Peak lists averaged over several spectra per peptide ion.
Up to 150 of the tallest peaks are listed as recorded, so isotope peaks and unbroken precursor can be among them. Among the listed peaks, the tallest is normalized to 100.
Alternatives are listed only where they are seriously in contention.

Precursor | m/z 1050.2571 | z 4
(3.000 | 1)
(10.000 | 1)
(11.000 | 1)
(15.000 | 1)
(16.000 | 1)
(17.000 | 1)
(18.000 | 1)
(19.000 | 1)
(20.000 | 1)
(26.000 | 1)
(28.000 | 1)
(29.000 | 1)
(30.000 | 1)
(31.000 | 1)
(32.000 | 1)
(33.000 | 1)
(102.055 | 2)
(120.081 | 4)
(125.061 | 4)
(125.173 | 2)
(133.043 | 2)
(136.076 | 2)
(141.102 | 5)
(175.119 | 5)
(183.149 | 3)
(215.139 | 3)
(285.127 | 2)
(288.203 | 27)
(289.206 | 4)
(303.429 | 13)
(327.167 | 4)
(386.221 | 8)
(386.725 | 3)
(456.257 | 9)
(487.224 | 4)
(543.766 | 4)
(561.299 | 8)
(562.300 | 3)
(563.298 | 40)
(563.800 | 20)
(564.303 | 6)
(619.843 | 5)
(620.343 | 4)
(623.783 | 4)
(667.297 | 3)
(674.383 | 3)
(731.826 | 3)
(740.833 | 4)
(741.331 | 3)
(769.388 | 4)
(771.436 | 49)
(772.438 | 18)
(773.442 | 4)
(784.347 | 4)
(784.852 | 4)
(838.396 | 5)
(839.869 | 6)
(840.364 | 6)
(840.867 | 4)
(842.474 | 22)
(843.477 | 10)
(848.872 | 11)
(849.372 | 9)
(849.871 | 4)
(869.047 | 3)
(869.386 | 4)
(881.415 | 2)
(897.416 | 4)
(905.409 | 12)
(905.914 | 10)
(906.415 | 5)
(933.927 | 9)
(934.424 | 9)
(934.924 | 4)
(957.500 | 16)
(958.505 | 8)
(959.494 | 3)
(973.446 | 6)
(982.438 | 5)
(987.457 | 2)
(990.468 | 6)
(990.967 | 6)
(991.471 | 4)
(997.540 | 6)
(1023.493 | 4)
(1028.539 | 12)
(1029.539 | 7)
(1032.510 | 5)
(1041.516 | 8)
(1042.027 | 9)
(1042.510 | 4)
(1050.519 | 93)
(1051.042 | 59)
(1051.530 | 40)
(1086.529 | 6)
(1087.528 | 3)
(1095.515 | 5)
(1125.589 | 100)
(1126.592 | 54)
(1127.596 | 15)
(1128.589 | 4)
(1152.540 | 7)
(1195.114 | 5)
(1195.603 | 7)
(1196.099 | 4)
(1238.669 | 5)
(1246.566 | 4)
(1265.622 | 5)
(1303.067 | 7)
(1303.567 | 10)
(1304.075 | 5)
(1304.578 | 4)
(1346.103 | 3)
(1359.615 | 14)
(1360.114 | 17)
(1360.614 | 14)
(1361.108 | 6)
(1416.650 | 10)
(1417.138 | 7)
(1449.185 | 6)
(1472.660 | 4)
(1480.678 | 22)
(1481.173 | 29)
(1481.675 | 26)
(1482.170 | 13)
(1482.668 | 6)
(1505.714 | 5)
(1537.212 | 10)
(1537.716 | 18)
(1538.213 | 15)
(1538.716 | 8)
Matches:
1. LRGEPSEGM[Oxidation]LC[Carbamidomethyl]SFSELGISDDHNGIIELPADAPIGTDIR [firm, 99%]
Formula: C178H285N49O64S2; Bonds covered: 24 of 38; Order not shown by the fragments: L1-E4, P5-E7, G8-M9, S19-G24, I26-E27, G35-D37
Fragment ions: 102.055 imm E | 120.081 imm F | 133.043 imm C(cam) | 175.119 y1 | 288.203 y2 | 289.206 y2 iso1 | 386.221 y7^2+ | 386.725 y7^2+ iso1 | 456.257 b4 | 487.224 b9^2+ | 543.766 b10^2+ | 561.299 y5 | 562.300 y5 iso1 | 563.298 y11^2+ | 563.800 y11^2+ iso1 | 564.303 y11^2+ iso2 | 619.843 y12^2+ | 620.343 y12^2+ iso1 | 623.783 b11^2+ | 667.297 b12^2+ | 674.383 y6 | 731.826 b13-H2O^2+ | 740.833 b13^2+ | 741.331 b13^2+ iso1 | 769.388 b7 | 771.436 y7 | 772.438 y7 iso1 | 773.442 y7 iso2 | 784.347 b14^2+ | 784.852 b14^2+ iso1 | 839.869 b15-H2O^2+ | 840.364 b15-H2O^2+ iso1 | 840.867 b15-H2O^2+ iso2 | 842.474 y8 | 843.477 y8 iso1 | 848.872 b15^2+ | 849.372 b15^2+ iso1 | 849.871 b15^2+ iso2 | 869.047 b24^3+ | 869.386 b24^3+ iso1 | 905.409 b16^2+ | 905.914 b16^2+ iso1 | 906.415 b16^2+ iso2 | 933.927 b17^2+ | 934.424 b17^2+ iso1 | 934.924 b17^2+ iso2 | 957.500 y9 | 958.505 y9 iso1 | 959.494 y9 iso2 | 973.446 b9 | 987.457 b27^3+ | 990.468 b18^2+ | 990.967 b18^2+ iso1 | 991.471 b18^2+ iso2 | 1028.539 y10 | 1029.539 y10 iso1 | 1086.529 b10 | 1087.528 b10 iso1 | 1125.589 y11 | 1126.592 y11 iso1 | 1127.596 y11 iso2 | 1128.589 y11 iso3 | 1195.114 y23^2+ | 1195.603 y23^2+ iso1 | 1196.099 y23^2+ iso2 | 1238.669 y12 | 1246.566 b11 | 1303.067 b24^2+ | 1303.567 b24^2+ iso1 | 1304.075 b24^2+ iso2 | 1304.578 b24^2+ iso3 | 1359.615 b25^2+ | 1360.114 b25^2+ iso1 | 1360.614 b25^2+ iso2 | 1361.108 b25^2+ iso3 | 1416.650 b13-CH4SO | 1537.212 b28^2+ | 1537.716 b28^2+ iso1 | 1538.213 b28^2+ iso2 | 1538.716 b28^2+ iso3

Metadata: In terms of species, the sample is from Escherichia coli. Ion dissociation was performed by HCD.